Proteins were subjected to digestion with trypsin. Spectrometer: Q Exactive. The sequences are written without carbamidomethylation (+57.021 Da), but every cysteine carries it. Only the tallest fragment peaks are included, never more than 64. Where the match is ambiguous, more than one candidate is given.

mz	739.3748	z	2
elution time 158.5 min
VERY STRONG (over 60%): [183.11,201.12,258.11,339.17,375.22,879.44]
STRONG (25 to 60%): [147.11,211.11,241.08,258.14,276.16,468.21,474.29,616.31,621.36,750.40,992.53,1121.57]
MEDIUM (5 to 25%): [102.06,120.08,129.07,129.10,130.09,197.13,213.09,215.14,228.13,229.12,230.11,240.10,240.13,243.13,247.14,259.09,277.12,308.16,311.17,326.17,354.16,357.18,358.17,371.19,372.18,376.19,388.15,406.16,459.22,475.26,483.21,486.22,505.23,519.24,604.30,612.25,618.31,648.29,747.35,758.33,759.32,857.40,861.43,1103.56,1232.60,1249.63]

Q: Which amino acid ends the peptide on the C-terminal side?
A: Lysine, K.

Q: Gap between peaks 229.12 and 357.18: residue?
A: Gap: 128.06 | Match: glutamine (Q) | Residue mass: 128.06

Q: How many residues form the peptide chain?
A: Residues: 12.

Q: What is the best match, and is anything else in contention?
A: EVQEIEEFVVEK
ID confidence: confident
Competing matches: n/a

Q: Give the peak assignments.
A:
147.11  y(1)
276.16  y(2)
375.22  y(3)
474.29  y(4)
621.36  y(5)
750.40  y(6)
879.44  y(7)
992.53  y(8)
1121.57  y(9)
1249.63  y(10)
229.12  b(2)
357.18  b(3)
486.22  b(4)
129.10  y(1)-H2O
130.09  y(1)-NH3
258.14  y(2)-H2O
861.43  y(7)-H2O
1103.56  y(9)-H2O
1232.60  y(10)-NH3
616.31  y(10)-H2O^2
211.11  b(2)-H2O
339.17  b(3)-H2O
468.21  b(4)-H2O
102.06  a(1)
201.12  a(2)
215.14  internal-EI-CO
228.13  internal-VQ
230.11  internal-QE-CO
240.10  internal-QE-H2O
241.08  internal-EE-H2O
243.13  internal-EI
247.14  internal-FV
258.11  internal-QE
259.09  internal-EE
277.12  internal-EF
354.16  internal-EIE-H2O
371.19  internal-QEI
372.18  internal-EIE
376.19  internal-EFV
388.15  internal-EEF-H2O
406.16  internal-EEF
475.26  internal-EFVV
505.23  internal-EEFV
519.24  internal-IEEF
120.08  imm. F

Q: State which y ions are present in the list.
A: y1, y2, y3, y4, y5, y6, y7, y8, y9 and y10.

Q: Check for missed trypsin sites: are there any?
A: No missed sites.

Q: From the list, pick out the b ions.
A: b2, b3 and b4.